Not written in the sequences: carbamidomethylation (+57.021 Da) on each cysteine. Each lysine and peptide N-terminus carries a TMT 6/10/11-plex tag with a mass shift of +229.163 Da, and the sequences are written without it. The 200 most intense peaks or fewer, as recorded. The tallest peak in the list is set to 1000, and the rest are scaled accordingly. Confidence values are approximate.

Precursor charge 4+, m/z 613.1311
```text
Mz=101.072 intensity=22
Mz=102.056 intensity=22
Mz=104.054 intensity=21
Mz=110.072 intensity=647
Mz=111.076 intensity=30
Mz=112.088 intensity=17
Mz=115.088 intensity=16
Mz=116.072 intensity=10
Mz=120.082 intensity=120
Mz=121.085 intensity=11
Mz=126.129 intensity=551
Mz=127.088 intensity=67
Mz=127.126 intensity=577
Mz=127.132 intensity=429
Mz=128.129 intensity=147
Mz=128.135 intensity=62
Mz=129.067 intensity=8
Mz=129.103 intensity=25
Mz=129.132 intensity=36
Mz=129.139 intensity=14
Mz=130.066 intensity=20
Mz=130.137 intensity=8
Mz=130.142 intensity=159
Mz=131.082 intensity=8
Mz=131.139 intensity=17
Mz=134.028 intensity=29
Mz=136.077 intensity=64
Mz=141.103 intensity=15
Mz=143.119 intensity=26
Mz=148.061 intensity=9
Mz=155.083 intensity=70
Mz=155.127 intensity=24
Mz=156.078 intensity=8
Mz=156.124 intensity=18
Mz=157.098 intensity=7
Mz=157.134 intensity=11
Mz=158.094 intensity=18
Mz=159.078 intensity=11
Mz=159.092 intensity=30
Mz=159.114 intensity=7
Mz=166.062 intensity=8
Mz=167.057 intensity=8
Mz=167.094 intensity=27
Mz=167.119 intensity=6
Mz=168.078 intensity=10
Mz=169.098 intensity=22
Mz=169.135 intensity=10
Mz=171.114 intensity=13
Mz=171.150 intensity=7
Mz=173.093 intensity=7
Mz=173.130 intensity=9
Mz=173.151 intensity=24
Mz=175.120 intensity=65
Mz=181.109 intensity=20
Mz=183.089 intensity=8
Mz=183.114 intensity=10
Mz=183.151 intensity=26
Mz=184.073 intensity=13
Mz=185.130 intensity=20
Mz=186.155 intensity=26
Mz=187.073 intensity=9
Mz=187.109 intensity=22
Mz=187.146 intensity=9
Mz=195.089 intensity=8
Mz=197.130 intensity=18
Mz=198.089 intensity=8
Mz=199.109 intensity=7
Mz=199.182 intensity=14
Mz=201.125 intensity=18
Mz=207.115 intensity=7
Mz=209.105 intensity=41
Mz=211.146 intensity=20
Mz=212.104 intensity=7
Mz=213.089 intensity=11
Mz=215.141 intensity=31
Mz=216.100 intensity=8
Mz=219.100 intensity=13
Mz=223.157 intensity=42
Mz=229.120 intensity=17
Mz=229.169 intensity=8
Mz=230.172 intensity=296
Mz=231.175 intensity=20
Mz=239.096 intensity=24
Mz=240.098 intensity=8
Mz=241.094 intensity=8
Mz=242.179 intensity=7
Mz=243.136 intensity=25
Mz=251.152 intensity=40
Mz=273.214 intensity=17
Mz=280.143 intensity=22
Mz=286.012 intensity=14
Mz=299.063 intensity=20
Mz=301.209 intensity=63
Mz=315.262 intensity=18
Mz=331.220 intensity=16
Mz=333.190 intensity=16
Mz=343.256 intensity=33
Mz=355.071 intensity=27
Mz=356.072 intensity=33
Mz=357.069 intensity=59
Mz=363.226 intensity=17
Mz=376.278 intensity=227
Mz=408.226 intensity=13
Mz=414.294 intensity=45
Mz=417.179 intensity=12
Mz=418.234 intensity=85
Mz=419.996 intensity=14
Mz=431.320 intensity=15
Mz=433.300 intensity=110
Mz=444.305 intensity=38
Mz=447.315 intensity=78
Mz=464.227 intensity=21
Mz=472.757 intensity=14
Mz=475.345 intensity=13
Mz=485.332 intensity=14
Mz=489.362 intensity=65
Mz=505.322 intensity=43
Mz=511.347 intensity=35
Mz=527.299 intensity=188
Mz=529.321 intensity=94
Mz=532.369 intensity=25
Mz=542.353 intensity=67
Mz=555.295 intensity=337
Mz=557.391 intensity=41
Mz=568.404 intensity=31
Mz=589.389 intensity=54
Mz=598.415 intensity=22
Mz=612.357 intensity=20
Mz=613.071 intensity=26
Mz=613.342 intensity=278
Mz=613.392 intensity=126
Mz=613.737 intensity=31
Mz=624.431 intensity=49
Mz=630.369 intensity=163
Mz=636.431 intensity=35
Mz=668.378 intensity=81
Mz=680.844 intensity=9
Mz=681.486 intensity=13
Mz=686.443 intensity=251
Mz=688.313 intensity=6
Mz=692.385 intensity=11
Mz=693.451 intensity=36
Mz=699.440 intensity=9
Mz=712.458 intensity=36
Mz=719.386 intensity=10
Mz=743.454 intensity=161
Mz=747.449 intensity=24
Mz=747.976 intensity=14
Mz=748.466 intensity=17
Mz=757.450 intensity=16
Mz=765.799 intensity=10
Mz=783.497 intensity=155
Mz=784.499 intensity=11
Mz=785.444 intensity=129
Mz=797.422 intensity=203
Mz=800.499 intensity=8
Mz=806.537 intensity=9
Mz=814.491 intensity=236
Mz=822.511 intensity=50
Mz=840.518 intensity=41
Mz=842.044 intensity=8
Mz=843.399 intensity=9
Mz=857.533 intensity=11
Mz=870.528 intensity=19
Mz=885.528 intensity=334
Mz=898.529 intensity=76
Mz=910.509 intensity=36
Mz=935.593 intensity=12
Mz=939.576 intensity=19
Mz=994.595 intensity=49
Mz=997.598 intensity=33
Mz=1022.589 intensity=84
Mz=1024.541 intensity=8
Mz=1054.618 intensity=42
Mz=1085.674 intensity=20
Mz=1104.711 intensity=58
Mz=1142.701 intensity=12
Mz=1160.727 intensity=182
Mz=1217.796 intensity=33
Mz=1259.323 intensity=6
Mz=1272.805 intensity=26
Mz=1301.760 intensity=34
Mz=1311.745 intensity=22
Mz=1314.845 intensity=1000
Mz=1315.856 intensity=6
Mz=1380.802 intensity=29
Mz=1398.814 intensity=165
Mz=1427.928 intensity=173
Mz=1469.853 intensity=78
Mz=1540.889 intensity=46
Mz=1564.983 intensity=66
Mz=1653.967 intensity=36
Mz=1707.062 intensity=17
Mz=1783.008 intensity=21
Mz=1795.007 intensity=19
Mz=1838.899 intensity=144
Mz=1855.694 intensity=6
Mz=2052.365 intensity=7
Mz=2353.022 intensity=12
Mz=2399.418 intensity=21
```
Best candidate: LADTIAAHLPIKLEQ[Deamidated]K [very strong]
Mods: deamidation on Q15
Monoisotopic mass: 2448.4924 Da
Error: +1.2 ppm
Share of listed intensity explained: 53%
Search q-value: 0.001
Protein: Lon protease (lon, Q0KBK2)
Protein positions: 169-184
Organism: Cupriavidus necator
Identified fragments: 102.056 = immonium E | 110.072 = immonium H | 111.076 = immonium H iso1 | 126.129 = reporter ion | 127.126 = reporter ion | 127.132 = reporter ion | 128.129 = reporter ion | 128.135 = reporter ion | 129.132 = reporter ion | 129.139 = reporter ion | 130.137 = reporter ion | 130.142 = reporter ion | 131.139 = reporter ion | 157.134 = int. IA-CO | 159.078 = int. AD-CO | 181.109 = int. AH-CO | 183.151 = int. LP-CO | 185.130 = int. IA | 187.073 = int. AD | 187.146 = int. TI-CO | 197.130 = int. TI-H2O | 209.105 = int. AH | 211.146 = int. LP | 215.141 = int. TI | 223.157 = int. HL-CO | 230.172 = tag ion | 231.175 = tag ion iso1 | 243.136 = int. LE | 251.152 = int. HL | 280.143 = int. AAH | 315.262 = a1 | 343.256 = b1 | 376.278 = y1 | 414.294 = b2 | 505.322 = y2 | 529.321 = b3 | 568.404 = int. PIK | 630.369 = b4 | 681.486 = int. LPIK | 743.454 = b5 | 747.449 = y4 | 814.491 = b6 | 857.533 = a7 | 885.528 = b7 | 939.576 = int. PIKLEQ[Deamidated] | 994.595 = a8 | 1022.589 = b8 | 1104.711 = y5 | 1217.796 = y6 | 1314.845 = y7 | 1315.856 = y7 iso1 | 1427.928 = y8 | 1564.983 = y9 | 1707.062 = y11

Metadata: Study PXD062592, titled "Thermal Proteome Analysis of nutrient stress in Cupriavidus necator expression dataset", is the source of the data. Sample organism: Cupriavidus necator H16. Sample conditions: strain: H16; material: cells. Digestion was done with trypsin. Mass spectrometer: Q Exactive. Fragment m/z values are singly charged equivalents where a charge could be assigned, and as recorded otherwise.